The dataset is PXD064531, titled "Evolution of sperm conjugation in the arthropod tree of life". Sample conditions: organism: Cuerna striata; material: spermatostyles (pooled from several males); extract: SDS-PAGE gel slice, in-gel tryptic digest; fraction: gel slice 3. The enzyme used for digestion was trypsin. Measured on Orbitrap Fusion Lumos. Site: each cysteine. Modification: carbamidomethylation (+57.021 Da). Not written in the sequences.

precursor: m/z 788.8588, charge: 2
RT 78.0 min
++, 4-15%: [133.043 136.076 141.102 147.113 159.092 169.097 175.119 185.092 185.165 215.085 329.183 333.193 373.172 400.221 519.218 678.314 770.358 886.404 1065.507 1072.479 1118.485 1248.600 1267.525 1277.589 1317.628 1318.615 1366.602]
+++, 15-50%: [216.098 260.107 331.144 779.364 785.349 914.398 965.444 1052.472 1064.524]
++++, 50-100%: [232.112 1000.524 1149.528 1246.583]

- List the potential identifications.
  CVAPPSWTTDEWK (0.99)

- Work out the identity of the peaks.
  147.113 [y1 +K]; 333.193 [y2 +W]; 678.314 [y5 +TDE]; 779.364 [y6 +T]; 965.444 [y7 +W]; 1052.472 [y8 +S]; 1149.528 [y9 +P]; 1246.583 [y10 +P]; 1317.628 [y11 +A]; 260.107 [b2 +CV]; 331.144 [b3 +A]; 133.043 [a1]; 232.112 [a2]; 141.102 [internal AP-CO]; 169.097 [internal AP]; 185.092 [internal PS]; 159.092 [immonium W]